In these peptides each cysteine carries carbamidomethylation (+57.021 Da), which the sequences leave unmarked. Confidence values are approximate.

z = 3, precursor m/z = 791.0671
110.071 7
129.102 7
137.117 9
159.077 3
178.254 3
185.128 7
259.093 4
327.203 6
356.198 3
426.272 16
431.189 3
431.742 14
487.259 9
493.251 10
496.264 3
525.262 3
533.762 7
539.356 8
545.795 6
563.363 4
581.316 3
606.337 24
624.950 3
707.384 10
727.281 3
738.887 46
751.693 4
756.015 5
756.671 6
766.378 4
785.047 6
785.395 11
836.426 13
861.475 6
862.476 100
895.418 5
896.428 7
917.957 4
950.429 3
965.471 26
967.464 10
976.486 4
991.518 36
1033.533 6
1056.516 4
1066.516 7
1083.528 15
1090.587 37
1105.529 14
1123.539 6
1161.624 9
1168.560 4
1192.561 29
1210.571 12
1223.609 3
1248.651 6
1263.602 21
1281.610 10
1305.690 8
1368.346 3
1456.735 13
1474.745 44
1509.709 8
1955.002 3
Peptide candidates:
  HNQIITEETGSAVEPSDEIK[Label:13C(6)15N(2)]R[Label:13C(6)15N(4)]: high
Modified residues: a heavy SILAC label on K20 and a heavy SILAC label on R21
Calculated monoisotopic mass: 2370.1782 Da
Explained intensity: 62%
Protein match: DENN domain-containing protein 4C (DENND4C, Q5VZ89)
Protein positions: 1591-1611
Measured neutral mass: 2370.179 Da
Order not fixed by the main ion series: H1-I4, P15-D17, E18-K20
Fragment annotation: 185.128: y1, 563.363: y4, 862.476: y7, 431.742: y7^2+, 991.518: y8, 496.264: y8^2+, 1090.587: y9, 545.795: y9^2+, 1161.624: y10, 581.316: y10^2+, 1248.651: y11, 493.251: b4, 606.337: b5, 707.384: b6, 836.426: b7, 965.471: b8, 1066.516: b9, 533.762: b9^2+, 1123.539: b10, 1210.571: b11, 1281.610: b12, 1509.709: b14, 487.259: y8-H2O^2+, 1105.529: b10-H2O, 1192.561: b11-H2O, 1263.602: b12-H2O, 785.395: precursor-NH3^3+, 159.077: internal TG, 259.093: internal EE, 110.071: imm H

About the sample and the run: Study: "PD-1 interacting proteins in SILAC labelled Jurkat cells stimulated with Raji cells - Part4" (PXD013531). The sample originates from Homo sapiens. Sample details: strain: Jurkat T cells with heavy-labelled Raji B cells; material: PD-1-OST affinity-purified complexes from cell lysate; extract: Strep-Tactin affinity purification. The protease here was trypsin. MS/MS acquired on Orbitrap Fusion Lumos. Charge deconvolution was applied to those fragments whose charge was readable.